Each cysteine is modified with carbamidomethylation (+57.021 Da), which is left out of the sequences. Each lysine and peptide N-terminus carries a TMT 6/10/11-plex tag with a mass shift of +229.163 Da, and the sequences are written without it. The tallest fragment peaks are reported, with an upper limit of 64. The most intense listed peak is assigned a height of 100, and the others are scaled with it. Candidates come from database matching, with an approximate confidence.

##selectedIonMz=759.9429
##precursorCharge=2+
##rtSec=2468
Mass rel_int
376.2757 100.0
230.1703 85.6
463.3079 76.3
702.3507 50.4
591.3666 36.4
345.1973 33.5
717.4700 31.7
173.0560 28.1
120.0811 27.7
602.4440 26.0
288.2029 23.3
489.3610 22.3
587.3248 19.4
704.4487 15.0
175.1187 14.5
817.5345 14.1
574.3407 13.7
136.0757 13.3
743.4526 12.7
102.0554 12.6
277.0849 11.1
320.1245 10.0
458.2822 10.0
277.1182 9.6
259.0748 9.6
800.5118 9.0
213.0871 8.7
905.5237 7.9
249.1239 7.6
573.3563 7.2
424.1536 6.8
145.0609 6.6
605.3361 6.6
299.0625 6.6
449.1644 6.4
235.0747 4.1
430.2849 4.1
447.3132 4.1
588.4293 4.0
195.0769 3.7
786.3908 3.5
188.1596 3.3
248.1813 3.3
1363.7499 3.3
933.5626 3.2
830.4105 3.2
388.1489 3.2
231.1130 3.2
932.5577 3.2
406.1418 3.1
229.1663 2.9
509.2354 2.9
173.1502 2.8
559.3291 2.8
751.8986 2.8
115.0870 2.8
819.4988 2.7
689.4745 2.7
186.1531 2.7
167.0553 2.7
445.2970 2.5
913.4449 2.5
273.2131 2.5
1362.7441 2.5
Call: DIEN(+0.98)QTVLK
Estimated confidence: 0.99
PTMs: deamidation on N4
Calculated monoisotopic mass: 1517.8707 Da
Backbone bonds with an ion: 8 of 8
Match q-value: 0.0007
Protein: Titin (Ttn, A2ASS6)
Location: 9549-9557
Protein's organism: Mus musculus
Neutral mass: 1517.871 Da
Order not shown by the fragments: none
What each peak is: 102.0554 immonium E, 230.1703 tag ion, 345.1973 b1, 376.2757 y1, 430.2849 a2, 458.2822 b2, 489.3610 y2, 559.3291 a3, 587.3248 b3, 588.4293 y3, 689.4745 y4, 702.3507 b4, 800.5118 y5-NH3, 817.5345 y5, 830.4105 b5, 913.4449 b6-H2O, 932.5577 y6, 933.5626 y6 iso1

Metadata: The sample was prepared from Mus musculus. Sample conditions: strain: C57BL/6 background; material: tibialis anterior muscle; health: mixed: healthy and Duchenne muscular dystrophy models; multiplexed genotypes: wild type, mdx, mdx52 (3 mice each); fraction: IEF fraction 06. Enzyme used for proteolysis: trypsin. Fragment spectra were generated by HCD and measured on Q Exactive.